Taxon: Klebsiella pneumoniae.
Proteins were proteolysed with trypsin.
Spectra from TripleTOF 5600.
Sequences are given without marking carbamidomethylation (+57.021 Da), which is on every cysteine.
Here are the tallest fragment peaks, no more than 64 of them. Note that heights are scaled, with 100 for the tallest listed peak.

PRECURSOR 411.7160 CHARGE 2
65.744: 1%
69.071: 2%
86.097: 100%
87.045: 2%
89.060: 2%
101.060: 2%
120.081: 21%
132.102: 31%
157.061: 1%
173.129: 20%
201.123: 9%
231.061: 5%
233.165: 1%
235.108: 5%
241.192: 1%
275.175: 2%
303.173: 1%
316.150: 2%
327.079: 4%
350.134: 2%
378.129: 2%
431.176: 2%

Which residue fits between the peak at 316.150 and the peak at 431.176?
Between the peaks lies a gap of 115.026, matching aspartate (D), for which the residue mass is 115.027.

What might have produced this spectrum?
1. SLDDFLI | 0.95

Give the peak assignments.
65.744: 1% [n/a]
69.071: 2% [n/a]
86.097: 100% [L/I immonium]
87.045: 2% [n/a]
89.060: 2% [n/a]
101.060: 2% [n/a]
120.081: 21% [F immonium]
132.102: 31% [y1]
157.061: 1% [n/a]
173.129: 20% [a2]
201.123: 9% [b2]
231.061: 5% [internal DD]
233.165: 1% [n/a]
235.108: 5% [n/a]
241.192: 1% [n/a]
275.175: 2% [n/a]
303.173: 1% [n/a]
316.150: 2% [b3]
327.079: 4% [n/a]
350.134: 2% [n/a]
378.129: 2% [internal DDF]
431.176: 2% [b4]

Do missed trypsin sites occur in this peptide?
It has none.

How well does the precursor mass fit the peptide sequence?
The error is +0.4 ppm relative to the theoretical m/z of 411.7158.

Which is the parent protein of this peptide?
DNA-binding protein H-NS (L0APR8), residues 133 to 139; number of other genes with the same peptide: 4.